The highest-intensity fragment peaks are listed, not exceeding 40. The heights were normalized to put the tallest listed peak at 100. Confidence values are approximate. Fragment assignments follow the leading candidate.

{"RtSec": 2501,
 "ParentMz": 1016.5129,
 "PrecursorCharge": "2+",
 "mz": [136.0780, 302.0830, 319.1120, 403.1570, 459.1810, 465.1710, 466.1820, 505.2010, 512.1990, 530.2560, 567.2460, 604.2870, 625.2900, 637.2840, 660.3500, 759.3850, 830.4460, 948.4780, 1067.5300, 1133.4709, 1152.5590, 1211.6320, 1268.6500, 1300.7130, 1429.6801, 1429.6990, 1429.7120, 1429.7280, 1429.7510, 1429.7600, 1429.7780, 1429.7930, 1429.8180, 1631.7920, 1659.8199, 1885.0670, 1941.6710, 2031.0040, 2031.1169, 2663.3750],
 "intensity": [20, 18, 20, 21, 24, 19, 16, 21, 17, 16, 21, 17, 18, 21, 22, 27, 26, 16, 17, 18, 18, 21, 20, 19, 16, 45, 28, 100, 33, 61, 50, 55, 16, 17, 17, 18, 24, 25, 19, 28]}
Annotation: {"1429.7510": "y(13)", "759.3850": "y(7)", "830.4460": "y(8)", "660.3500": "y(6)", "403.1570": "b(4)"}
Likeliest peptide: TGEDVTPQNFLAVLRGDAE 0.90
Chemical formula: C87H138N24O32; Error: +10.0 ppm; Explained intensity: 13%; Bond coverage: 5 of 18; Source protein: Legumain (LGMN, Q99538); Position in protein: 104-122; Neutral mass: 2031.011 Da; Residues the ladder does not order: T1-D4, V5-T6, P7-L11, L14-E19

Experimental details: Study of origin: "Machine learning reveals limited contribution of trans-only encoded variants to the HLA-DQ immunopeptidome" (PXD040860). Sample origin: Homo sapiens. Experimental condition: run type: fraction series; strain: IHW09013; material: HLA-homozygous B lymphoblastoid cells; medium: RPMI with 15% fetal bovine serum and sodium pyruvate; extract: HLA-DQ-bound peptides (SPVL3 antibody affinity eluate); fraction: RP-HPLC fraction 26. No protease digestion was performed before the peptides were measured. Data were collected on TripleTOF 5600.